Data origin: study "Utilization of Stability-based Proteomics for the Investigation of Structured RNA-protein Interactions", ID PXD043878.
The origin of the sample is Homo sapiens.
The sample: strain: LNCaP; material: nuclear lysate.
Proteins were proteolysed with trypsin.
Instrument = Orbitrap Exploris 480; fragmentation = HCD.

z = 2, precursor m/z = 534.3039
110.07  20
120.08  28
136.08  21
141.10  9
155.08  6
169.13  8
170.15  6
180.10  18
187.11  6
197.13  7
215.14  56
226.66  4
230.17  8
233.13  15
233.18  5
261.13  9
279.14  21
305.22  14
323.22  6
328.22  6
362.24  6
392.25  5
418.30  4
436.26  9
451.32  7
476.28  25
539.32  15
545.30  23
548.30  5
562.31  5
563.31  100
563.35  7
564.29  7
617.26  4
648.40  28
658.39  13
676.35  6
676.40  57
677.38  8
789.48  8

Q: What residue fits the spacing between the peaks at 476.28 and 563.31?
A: The separation is 87.03, consistent with serine (S) at residue mass 87.03.

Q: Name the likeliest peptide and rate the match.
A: [+304.2071]-GNSIIM[+15.9949]L - 99%

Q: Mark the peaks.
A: 215.14 [y2-CH4SO], 261.13 [y2-H2O], 279.14 [y2], 305.22 [cleaved tag], 328.22 [y3-CH4SO], 362.24 [b1], 476.28 [b2], 545.30 [b3-H2O], 563.31 [b3], 648.40 [a4], 658.39 [b4-H2O], 676.40 [b4], 789.48 [b5]

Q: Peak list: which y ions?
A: y2.

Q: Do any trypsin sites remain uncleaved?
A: None present.

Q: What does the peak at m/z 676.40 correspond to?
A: It is b4 at m/z 676.40: the first 4 residues (GNSI), charge 1+.